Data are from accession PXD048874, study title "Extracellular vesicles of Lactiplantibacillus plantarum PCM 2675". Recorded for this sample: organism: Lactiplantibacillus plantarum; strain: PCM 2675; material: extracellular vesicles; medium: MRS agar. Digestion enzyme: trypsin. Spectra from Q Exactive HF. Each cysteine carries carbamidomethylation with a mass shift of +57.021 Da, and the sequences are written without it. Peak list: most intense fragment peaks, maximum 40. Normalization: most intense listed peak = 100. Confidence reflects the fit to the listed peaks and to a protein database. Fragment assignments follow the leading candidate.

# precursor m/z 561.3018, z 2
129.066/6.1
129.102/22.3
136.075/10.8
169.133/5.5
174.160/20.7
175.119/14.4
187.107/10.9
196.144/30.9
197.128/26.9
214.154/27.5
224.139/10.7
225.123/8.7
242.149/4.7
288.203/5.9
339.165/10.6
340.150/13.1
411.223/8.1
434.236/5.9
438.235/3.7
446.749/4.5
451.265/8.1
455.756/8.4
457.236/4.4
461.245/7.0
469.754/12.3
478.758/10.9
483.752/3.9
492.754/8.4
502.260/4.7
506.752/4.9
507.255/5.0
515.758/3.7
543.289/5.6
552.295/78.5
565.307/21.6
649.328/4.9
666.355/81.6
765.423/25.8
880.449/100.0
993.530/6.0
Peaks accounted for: 175.119 = y1+ +R, 288.203 = y2+ +L, 451.265 = y3+ +Y, 565.307 = y4+ +N, 666.355 = y5+ +T, 765.423 = y6+ +V, 880.449 = y7+ +D, 993.530 = y8+ +I, 242.149 = b2+ +QI, 434.236 = y3-NH3+, 649.328 = y5-NH3+, 224.139 = b2-H2O+, 225.123 = b2-NH3+, 339.165 = b3-H2O+, 340.150 = b3-NH3+, 438.235 = b4-H2O+, 214.154 = a2+, 552.295 = precursor-H2O++, 136.075 = imm(Y)
Leading candidate: QIDVTNYLR, probability 99%
Mods: none
Molecular formula: C49H80N14O16
Calculated mass: 1120.5877 Da
Share of listed intensity explained: 67%
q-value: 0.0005
Protein match: Foldase protein PrsA 2 (prsA2, Q88T16)
Measured neutral mass: 1120.589 Da
Stretches of unproven order: none